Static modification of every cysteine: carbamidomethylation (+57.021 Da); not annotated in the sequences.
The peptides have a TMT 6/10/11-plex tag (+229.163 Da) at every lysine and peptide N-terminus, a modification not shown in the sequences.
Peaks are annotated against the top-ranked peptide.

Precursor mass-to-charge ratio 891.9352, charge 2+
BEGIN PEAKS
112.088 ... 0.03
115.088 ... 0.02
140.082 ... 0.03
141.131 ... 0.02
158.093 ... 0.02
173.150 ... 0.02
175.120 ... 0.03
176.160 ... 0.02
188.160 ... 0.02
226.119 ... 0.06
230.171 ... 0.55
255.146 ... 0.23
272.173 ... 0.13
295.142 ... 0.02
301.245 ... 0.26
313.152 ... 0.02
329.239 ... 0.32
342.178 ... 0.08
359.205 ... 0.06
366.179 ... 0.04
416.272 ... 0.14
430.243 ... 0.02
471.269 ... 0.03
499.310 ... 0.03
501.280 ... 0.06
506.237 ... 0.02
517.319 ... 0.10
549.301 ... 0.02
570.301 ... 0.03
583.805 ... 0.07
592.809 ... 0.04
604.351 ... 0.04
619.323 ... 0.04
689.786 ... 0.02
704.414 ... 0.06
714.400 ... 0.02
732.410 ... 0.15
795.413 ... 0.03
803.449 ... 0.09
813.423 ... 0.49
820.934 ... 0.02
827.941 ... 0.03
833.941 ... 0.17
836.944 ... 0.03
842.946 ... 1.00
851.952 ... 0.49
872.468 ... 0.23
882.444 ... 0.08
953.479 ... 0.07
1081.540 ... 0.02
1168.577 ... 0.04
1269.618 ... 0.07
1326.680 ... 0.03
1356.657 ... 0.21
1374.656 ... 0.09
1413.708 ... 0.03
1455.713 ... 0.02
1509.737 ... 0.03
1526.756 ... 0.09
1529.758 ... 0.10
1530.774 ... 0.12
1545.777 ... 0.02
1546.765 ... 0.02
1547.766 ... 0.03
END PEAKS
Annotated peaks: {"y1 +R": 175.120, "y2 +P": 272.173, "y3 +S": 359.205, "y4 +A": 430.243, "y5 +A": 501.280, "y8 +PQS": 813.423, "b1 +V": 329.239, "b2 +S": 416.272, "b3 +T": 517.319, "b4 +S": 604.351, "b5 +Q": 732.410, "b6 +A": 803.449, "y1-17": 158.093, "y2-17": 255.146, "y3-17": 342.178, "y6-18": 570.301, "y8-18": 795.413, "y9-98": 882.444, "y10-98": 953.479, "y11-98": 1081.540, "y12-98": 1168.577, "y13-98": 1269.618, "y14-98": 1356.657, "b3-18": 499.310, "b5-18": 714.400, "b7-98": 872.468, "b12-98": 1326.680, "b13-98": 1413.708, "a1": 301.245, "a5": 704.414, "prec-98^2": 842.946, "int(PQ)": 226.119, "int(PQS-18)": 295.142, "int(PQS)": 313.152, "R-17 immonium": 112.088, "whole tag": 230.171}
Putative peptide: VSTSQAS(ph)PQSAASPR 0.98
Modified residues: phosphorylation on S7 | Formula: C67[13C]4H121N21[15N]O29P | Monoisotopic mass: 1781.8512 Da | Share of listed intensity explained: 74% | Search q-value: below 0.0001

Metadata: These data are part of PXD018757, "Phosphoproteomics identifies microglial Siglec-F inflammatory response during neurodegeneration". Species: Mus musculus. Experimental condition: method: TMT labelled, phosphopeptide enrichment, LC-MS/MS. Proteolysis: trypsin. Peptide fragmentation: HCD.